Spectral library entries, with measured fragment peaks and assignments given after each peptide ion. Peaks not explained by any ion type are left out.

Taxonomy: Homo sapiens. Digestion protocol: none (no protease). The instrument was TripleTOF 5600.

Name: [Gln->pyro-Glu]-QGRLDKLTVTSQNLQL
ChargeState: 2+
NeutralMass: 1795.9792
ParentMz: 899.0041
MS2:
243.131   34 (y2-NH3);
308.129   51 (b3-NH3);
330.138   39 (internal SQN);
356.190   36 (internal QNL);
553.273   100 (b5);
833.447   51 (b15²⁺);
877.483   36 (b8-H2O);
895.520   42 (b8);
966.571   37 (a9);
994.571   60 (b9);
1077.647   44 (b10-H2O);
1095.656   50 (b10);
1182.644   68 (b11);
1310.722   70 (b12);
1424.757   66 (b13);
1519.796   49 (b14-H2O)
Posterior probability: 99%